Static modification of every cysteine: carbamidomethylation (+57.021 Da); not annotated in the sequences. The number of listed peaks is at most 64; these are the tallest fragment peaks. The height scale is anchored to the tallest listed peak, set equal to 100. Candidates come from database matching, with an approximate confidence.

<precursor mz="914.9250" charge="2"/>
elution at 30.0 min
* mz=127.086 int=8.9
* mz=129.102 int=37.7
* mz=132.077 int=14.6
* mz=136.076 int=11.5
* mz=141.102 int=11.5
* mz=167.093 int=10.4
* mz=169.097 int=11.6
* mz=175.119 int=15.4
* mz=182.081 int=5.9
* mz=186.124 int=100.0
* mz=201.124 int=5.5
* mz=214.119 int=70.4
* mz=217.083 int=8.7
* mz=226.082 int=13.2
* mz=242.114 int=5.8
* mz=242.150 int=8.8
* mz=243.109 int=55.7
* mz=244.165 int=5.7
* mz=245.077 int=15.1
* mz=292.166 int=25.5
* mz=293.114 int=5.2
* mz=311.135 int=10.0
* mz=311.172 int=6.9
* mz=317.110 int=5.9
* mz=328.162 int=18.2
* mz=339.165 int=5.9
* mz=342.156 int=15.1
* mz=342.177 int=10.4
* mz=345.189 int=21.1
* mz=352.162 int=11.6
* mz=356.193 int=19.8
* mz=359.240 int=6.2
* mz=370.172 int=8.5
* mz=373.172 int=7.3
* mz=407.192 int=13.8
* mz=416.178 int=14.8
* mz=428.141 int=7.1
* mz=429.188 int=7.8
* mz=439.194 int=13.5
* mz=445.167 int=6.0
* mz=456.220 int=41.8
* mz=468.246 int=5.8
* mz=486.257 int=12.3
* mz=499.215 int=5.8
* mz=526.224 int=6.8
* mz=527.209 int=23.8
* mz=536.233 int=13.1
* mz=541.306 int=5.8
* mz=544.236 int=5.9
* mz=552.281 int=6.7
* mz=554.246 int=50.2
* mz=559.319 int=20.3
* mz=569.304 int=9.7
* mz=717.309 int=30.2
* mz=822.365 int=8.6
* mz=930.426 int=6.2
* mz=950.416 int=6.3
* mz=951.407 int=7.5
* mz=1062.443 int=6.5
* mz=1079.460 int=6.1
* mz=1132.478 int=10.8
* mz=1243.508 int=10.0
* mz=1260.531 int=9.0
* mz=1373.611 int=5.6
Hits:
#1 NVNQIQSDNVYKDEY	0.99
Calculated monoisotopic mass: 1827.8275 Da | Protein: Nebulin (NEB, P20929) | Organism: Homo sapiens
Peaks accounted for:
182.081 → y1
554.246 → y4
717.309 → y5
930.426 → y7
1132.478 → y9
1260.531 → y10
1373.611 → y11
214.119 → b2
328.162 → b3
456.220 → b4
569.304 → b5
293.114 → y2-H2O
536.233 → y4-H2O
1243.508 → y10-NH3
311.135 → b3-NH3
439.194 → b4-NH3
552.281 → b5-NH3
186.124 → a2
541.306 → a5
217.083 → internal-DE-CO
242.150 → internal-QI
243.109 → internal-NQ
245.077 → internal-DE
292.166 → internal-YK
317.110 → internal-SDN
342.177 → internal-VNQ
356.193 → internal-NQI
373.172 → internal-KDE
407.192 → internal-YKD
416.178 → internal-SDNV
445.167 → internal-QSDN
136.076 → immonium Y

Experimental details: Species of origin: Homo sapiens. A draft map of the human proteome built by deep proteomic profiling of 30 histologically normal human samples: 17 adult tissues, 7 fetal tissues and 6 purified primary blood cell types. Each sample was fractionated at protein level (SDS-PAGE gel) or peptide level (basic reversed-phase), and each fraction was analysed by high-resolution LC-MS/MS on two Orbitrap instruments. Sample details: clinical group: histologically normal; time: adult; material: esophagus; extract: basic reversed-phase peptide fractionation; method: basic reversed-phase fractionation, LTQ Orbitrap Velos; fraction: 09. The fragmentation method was HCD.